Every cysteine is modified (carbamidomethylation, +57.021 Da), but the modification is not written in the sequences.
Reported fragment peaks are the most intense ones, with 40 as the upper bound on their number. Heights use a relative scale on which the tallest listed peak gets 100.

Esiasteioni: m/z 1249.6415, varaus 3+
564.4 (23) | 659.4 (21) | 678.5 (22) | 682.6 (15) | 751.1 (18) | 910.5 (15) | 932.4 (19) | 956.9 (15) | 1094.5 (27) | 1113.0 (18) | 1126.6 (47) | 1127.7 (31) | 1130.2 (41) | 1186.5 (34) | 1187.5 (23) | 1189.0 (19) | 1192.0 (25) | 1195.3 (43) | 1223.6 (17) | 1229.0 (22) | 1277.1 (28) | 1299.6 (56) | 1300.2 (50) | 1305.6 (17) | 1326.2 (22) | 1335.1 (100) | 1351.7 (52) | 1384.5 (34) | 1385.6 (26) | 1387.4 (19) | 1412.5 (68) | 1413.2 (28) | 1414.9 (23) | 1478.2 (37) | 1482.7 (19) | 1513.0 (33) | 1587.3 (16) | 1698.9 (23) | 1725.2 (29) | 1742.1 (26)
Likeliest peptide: ALIDM[Oxidation]YAEGVADLDEIVLHYPYIPPGEKEASLAK (prob. 0.90)
Molecular formula: C171H264N38O54S
Precursor error: +6.0 ppm
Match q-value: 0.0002
Species: Rattus norvegicus
Matched peaks:
y24 2+: 1335.1
y26 2+: 1412.5
y23 2+: 1299.6
y11: 1126.6
y25 2+: 1384.5
y28 2+: 1513.0
y31 2+: 1725.2
y14-NH3: 1482.7
y9: 932.4
y17 2+: 956.9

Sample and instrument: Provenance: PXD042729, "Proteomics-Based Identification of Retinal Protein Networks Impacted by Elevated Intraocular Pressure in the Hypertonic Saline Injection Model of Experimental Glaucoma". The sample under study is from Rattus norvegicus. Sample conditions: strain: Brown Norway; material: retina. Digestion: trypsin. Data acquired on LTQ Orbitrap Velos. Fragment masses are of low resolution, good to about 0.5 m/z.